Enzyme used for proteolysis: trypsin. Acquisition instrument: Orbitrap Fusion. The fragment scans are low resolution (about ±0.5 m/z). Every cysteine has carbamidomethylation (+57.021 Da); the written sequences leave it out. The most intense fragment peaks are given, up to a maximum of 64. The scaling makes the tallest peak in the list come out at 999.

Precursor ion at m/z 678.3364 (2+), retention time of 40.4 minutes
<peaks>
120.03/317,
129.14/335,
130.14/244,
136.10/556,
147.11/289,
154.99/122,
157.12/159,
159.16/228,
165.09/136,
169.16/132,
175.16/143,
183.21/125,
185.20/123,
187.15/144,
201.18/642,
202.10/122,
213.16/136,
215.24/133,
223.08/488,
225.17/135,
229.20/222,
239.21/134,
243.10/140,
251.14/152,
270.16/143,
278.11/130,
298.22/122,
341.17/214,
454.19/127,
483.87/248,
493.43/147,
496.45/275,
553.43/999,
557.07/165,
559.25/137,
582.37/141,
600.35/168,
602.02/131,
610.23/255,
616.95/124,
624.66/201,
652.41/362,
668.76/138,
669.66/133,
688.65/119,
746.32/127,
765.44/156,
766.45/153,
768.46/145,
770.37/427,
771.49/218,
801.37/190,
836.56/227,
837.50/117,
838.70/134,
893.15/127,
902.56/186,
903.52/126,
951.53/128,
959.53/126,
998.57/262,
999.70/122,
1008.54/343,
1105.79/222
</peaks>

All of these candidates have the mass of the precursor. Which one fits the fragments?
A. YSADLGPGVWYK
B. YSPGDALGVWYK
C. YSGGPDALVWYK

YSPGDALGVWYK, candidate B.

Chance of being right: 0.99
Peak labels: {"y1-H2O": 129.14, "y1": 147.11, "W immonium": 159.16, "a2": 223.08, "b2": 251.14, "y3": 496.45, "y10++": 553.43, "y5": 652.41, "y6": 765.44, "y7": 836.56, "y7 isotope": 837.50, "y8": 951.53, "y9": 1008.54, "y10": 1105.79}